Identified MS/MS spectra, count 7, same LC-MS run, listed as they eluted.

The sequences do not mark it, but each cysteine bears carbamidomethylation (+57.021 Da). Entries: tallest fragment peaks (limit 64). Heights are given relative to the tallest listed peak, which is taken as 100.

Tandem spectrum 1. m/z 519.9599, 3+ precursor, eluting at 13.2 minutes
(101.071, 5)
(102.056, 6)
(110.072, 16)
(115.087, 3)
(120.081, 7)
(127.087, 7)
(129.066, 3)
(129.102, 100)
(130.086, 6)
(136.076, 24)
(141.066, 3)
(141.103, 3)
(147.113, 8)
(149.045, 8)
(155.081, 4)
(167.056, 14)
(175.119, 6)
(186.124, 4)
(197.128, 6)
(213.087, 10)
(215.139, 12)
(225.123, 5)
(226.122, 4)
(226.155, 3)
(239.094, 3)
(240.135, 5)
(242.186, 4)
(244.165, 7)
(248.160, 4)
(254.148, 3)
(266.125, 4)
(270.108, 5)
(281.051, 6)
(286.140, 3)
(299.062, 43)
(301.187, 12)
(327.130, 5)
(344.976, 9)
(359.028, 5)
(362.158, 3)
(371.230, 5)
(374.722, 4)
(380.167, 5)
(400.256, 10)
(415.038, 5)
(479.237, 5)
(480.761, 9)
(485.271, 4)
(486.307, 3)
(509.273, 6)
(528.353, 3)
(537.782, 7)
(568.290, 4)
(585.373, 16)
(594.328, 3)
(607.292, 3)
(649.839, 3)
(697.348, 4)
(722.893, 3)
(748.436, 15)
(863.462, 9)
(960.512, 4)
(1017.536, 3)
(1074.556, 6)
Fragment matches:
  147.113 y1
  244.165 y2
  301.187 y3
  400.256 y4
  528.353 y5
  585.373 y6
  748.436 y7
  374.722 y7^2+
  863.462 y8
  960.512 y9
  480.761 y9^2+
  1017.536 y10
  509.273 y10^2+
  1074.556 y11
  537.782 y11^2+
  594.328 y12^2+
  722.893 y14^2+
  242.186 b2
  371.230 b3
  129.102 y1-H2O
  130.086 y1-NH3
  226.155 y2-H2O
  649.839 y13-H2O^2+
  254.148 internal-VGP
  270.108 internal-GPD
  327.130 internal-GGPD
  102.056 Imm-E
  136.076 Imm-Y
Interpretation: IKELGGPDYGKVGPK
Assignment confidence: 99%
Calculated mass: 1556.8562 Da | Order taken from the database: none

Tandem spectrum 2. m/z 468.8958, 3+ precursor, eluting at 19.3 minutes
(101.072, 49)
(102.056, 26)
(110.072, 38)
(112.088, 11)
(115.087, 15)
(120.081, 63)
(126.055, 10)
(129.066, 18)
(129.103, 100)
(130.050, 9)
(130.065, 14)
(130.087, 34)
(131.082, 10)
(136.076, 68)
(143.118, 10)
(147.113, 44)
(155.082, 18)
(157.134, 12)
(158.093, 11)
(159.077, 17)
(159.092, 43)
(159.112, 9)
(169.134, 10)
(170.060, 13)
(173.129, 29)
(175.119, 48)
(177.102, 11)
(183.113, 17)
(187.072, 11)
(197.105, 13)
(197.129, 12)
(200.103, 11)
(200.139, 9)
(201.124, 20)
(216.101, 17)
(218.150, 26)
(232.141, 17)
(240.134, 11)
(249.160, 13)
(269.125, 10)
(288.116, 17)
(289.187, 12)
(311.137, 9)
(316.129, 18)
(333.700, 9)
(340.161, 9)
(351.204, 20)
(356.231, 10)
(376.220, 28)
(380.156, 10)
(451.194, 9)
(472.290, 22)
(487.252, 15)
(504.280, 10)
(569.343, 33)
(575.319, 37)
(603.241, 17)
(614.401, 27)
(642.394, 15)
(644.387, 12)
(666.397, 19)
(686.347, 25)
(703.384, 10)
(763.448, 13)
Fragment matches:
  147.113 y1
  218.150 y2
  289.187 y3
  376.220 y4
  504.280 y5
  575.319 y6
  316.129 b2
  603.241 b5
  129.103 y1-H2O
  130.087 y1-NH3
  200.139 y2-H2O
  201.124 y2-NH3
  487.252 y5-NH3
  686.347 y7-NH3
  101.072 Imm-Q
  102.056 Imm-E
  159.092 Imm-W
Interpretation: WETGEVQAQSAAK
Assignment confidence: 99%
Calculated mass: 1403.6681 Da | Order taken from the database: W1-E2, T3-E5, V6-Q7

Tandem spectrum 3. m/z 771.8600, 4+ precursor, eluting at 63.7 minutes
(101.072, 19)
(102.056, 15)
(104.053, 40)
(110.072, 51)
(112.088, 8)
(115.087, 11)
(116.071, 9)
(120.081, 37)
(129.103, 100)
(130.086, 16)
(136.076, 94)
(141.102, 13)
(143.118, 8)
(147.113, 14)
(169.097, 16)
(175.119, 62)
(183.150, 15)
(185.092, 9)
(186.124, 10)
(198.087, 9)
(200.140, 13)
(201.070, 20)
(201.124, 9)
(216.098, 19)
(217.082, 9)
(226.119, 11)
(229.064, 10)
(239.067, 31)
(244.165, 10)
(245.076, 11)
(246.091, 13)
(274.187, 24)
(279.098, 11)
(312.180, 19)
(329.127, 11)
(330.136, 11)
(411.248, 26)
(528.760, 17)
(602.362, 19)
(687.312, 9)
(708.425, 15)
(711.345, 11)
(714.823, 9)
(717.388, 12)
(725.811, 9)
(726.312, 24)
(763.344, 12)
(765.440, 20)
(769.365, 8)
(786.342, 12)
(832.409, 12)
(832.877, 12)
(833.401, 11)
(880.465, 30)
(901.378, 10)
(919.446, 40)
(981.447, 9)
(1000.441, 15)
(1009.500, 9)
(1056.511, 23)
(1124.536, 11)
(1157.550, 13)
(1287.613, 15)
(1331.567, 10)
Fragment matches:
  175.119 y1
  274.187 y2
  602.362 y5
  717.388 y6
  832.409 y7
  919.446 y8
  1056.511 y9
  528.760 y9^2+
  1157.550 y10
  687.312 y12^2+
  832.877 y15^2+
  246.091 b2
  981.447 y18-H2O^2+
  229.064 b2-NH3
  101.072 Imm-Q
  102.056 Imm-E
  104.053 Imm-M
  110.072 Imm-H
  112.088 Imm-R-NH3
  136.076 Imm-Y
Interpretation: MNSQNLSTTKDSLGAYSETHSDDVTQVR
Assignment confidence: 90%
Calculated mass: 3083.4102 Da | Order taken from the database: M1-N2, S3-L13, G14-Y16, S17-E18, V24-Q26

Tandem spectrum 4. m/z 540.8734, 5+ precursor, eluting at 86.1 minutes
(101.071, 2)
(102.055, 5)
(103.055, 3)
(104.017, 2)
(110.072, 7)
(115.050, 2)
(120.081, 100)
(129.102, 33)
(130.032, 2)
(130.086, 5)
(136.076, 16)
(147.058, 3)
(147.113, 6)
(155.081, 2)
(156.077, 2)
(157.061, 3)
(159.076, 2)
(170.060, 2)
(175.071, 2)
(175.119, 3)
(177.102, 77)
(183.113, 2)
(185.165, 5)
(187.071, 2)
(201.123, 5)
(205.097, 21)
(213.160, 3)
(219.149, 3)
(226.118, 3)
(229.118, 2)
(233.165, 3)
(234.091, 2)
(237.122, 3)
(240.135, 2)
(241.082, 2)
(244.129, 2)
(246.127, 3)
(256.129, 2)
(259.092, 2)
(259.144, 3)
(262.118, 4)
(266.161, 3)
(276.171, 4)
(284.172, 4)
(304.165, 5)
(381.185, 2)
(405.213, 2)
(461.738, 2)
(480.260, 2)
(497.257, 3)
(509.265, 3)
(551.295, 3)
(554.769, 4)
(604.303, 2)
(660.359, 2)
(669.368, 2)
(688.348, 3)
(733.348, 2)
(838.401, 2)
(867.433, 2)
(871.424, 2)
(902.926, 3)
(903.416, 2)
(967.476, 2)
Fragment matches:
  147.113 y1
  284.172 y2
  669.368 y5
  838.401 y14^2+
  902.926 y15^2+
  205.097 b2
  262.118 b3
  129.102 y1-H2O
  130.086 y1-NH3
  266.161 y2-H2O
  867.433 y7-CH4SO
  177.102 a2
  185.165 internal-VL-CO
  213.160 internal-VL
  244.129 internal-DK
  276.171 internal-FK
  304.165 internal-GFV
  405.213 internal-FKE
  101.071 Imm-Q
  102.055 Imm-E
  110.072 Imm-H
  120.081 Imm-F
Interpretation: GFGFVLFKESESVDKVM(ox)DQKEHK
Assignment confidence: 90%
Calculated mass: 2699.3265 Da | Order taken from the database: G1-F2, F4-K8, S10-D18, Q19-E21

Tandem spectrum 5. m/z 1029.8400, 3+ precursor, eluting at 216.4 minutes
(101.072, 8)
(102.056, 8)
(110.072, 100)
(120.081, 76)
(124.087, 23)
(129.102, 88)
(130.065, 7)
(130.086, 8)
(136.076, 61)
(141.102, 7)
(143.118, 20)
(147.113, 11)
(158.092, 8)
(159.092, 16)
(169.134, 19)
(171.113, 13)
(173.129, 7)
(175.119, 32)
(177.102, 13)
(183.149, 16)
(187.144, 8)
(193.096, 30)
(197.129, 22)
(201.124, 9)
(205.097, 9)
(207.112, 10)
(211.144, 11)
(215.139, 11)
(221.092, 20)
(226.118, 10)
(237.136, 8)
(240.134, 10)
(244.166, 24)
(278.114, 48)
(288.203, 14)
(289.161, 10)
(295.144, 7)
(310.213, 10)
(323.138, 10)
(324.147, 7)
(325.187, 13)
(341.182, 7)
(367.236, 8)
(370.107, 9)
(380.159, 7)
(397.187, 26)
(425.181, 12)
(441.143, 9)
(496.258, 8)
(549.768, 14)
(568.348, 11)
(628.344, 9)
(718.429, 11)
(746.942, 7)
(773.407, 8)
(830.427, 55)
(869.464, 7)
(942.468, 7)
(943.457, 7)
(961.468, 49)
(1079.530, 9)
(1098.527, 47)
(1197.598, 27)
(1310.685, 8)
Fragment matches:
  175.119 y1
  289.161 y3
  773.407 y7
  830.427 y8
  961.468 y9
  1098.527 y10
  549.768 y10^2+
  1197.598 y11
  1310.685 y12
  221.092 b2
  278.114 b3
  425.181 b4
  158.092 y1-NH3
  193.096 a2
  397.187 a4
  143.118 internal-LG-CO
  171.113 internal-LG
  177.102 internal-GF-CO
  205.097 internal-GF
  237.136 internal-VH
  101.072 Imm-Q
  102.056 Imm-E
  110.072 Imm-H
  120.081 Imm-F
  136.076 Imm-Y
  159.092 Imm-W
Interpretation: GYGFVSFYNKLDAENAIVHMGGQWLGGR via the M+1 peak
Assignment confidence: 90%
Calculated mass: 3085.4869 Da | Order taken from the database: G1-Y2, V5-A16, G22-L25

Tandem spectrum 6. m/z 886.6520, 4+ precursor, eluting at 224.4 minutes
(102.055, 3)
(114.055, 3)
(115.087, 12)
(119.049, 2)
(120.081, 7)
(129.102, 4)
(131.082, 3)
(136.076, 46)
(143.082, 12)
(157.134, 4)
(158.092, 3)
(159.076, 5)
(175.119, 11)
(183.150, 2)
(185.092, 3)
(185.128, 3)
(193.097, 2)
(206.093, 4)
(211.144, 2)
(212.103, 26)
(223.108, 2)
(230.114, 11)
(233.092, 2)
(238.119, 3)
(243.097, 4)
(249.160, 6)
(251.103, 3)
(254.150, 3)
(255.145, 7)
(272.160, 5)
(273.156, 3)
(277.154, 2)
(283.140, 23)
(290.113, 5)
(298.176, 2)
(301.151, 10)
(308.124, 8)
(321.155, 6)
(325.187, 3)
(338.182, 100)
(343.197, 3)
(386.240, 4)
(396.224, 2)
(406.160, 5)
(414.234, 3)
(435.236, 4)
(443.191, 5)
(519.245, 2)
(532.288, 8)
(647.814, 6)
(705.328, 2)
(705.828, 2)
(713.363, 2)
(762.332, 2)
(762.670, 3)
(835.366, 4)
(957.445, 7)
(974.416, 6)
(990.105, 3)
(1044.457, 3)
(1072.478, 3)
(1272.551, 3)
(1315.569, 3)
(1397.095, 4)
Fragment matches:
  175.119 y1
  338.182 y2
  713.363 y5
  435.236 y6^2+
  647.814 y9^2+
  705.328 y10^2+
  762.332 y16^3+
  143.082 b2
  230.114 b3
  301.151 b4
  414.234 b5
  158.092 y1-NH3
  321.155 y2-NH3
  212.103 b3-H2O
  283.140 b4-H2O
  396.224 b5-H2O
  115.087 a2
  273.156 a4
  386.240 a5
  131.082 internal-AS-CO
  157.134 internal-AI-CO
  159.076 internal-AS
  185.128 internal-AI
  223.108 internal-YS-CO
  233.092 internal-YS-H2O
  249.160 internal-IY-CO
  251.103 internal-YS
  254.150 internal-SAI-H2O
  272.160 internal-SAI
  277.154 internal-IY
  290.113 internal-YSG-H2O
  308.124 internal-YSG
  343.197 internal-ASAI
  532.288 internal-DRLF
  120.081 Imm-F
  136.076 Imm-Y
  705.828 y10^2+ M+1
  762.670 y16^3+ M+1
Interpretation: AASAIYSGYIFDYDYYRDDFYDRLFDYR
Assignment confidence: 90%
Calculated mass: 3542.5732 Da | Order taken from the database: Y6-D12, Y13-D18, F20-D22, L24-D26

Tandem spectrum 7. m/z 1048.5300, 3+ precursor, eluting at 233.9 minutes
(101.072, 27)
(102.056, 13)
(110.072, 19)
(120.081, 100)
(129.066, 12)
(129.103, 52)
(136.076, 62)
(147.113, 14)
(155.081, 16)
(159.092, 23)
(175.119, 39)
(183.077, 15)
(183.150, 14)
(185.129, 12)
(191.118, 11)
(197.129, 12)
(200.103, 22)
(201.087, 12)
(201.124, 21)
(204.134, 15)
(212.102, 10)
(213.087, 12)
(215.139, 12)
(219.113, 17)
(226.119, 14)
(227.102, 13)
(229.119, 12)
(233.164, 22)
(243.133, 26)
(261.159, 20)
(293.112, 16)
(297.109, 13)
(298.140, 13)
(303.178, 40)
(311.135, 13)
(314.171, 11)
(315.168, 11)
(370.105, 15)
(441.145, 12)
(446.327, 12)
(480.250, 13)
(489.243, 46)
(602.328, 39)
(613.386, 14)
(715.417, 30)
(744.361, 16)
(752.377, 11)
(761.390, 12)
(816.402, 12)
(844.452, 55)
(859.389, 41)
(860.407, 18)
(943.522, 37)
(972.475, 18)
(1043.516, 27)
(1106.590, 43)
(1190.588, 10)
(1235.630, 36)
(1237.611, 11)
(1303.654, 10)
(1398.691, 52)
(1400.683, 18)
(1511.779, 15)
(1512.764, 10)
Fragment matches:
  175.119 y1
  303.178 y2
  489.243 y4
  602.328 y5
  715.417 y6
  844.452 y7
  943.522 y8
  1106.590 y9
  1235.630 y10
  1398.691 y11
  1511.779 y12
  744.361 b6
  859.389 b7
  972.475 b8
  1043.516 b9
  1190.588 b10
  1303.654 b11
  752.377 b13^2+
  816.402 b14^2+
  183.077 internal-EA-H2O
  185.129 internal-IA
  191.118 internal-AF-CO
  200.103 internal-AQ
  201.087 internal-EA
  201.124 internal-DI-CO
  215.139 internal-LE-CO
  219.113 internal-AF
  229.119 internal-DI
  233.164 internal-FL-CO
  243.133 internal-LE
  261.159 internal-FL
  293.112 internal-YE
  314.171 internal-LEA
  101.072 Imm-Q
  102.056 Imm-E
  120.081 Imm-F
  136.076 Imm-Y
Interpretation: DTERNKDIAFLEAQIYEYVEILGEQR via the M+1 peak
Assignment confidence: 90%
Calculated mass: 3141.5619 Da | Order taken from the database: D1-K6, E12-A13, G23-E24

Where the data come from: The sample was sourced from Homo sapiens. Nuclear protein extracts of untreated PBMCs, split into four fractions, digested and analysed by LC-MS/MS on a Q Exactive high-resolution mass spectrometer. Experimental condition: material: peripheral blood mononuclear cells; treatment: untreated control; extract: nuclear proteins; method: Q Exactive LC-MS/MS. enzyme=trypsin. Fragmentation by HCD.